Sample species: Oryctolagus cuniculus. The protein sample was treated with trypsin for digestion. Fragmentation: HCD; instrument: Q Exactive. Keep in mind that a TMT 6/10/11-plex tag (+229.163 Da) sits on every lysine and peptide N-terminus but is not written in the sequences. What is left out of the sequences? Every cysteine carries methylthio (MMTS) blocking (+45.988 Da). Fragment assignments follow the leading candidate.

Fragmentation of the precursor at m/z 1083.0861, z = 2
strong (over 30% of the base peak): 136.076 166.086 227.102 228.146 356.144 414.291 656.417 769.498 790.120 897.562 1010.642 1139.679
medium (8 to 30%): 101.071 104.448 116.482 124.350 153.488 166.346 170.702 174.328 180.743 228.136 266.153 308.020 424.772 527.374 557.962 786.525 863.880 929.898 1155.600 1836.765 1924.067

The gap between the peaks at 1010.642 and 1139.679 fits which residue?
They sit 129.037 apart, and that matches glutamate (E) (residue mass 129.043).

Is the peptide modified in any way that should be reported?
The answer is no.

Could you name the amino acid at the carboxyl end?
Phenylalanine [F].

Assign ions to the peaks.
* 166.09 = y1
* 414.29 = b2
* 527.37 = b3
* 656.42 = b4
* 769.50 = b5
* 897.56 = b6
* 1010.64 = b7
* 1139.68 = b8
* 227.10 = int. EP
* 356.14 = int. EPE
* 101.07 = immonium Q
* 136.08 = immonium Y

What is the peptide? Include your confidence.
ALLELQLEPEELYQTF (confident)

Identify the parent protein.
Elongation factor 2 (EEF2, P55823), residues 163 to 178.

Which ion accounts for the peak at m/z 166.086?
That peak, m/z 166.086, is y1: the last residue (F), charge 1+.

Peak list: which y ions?
y1.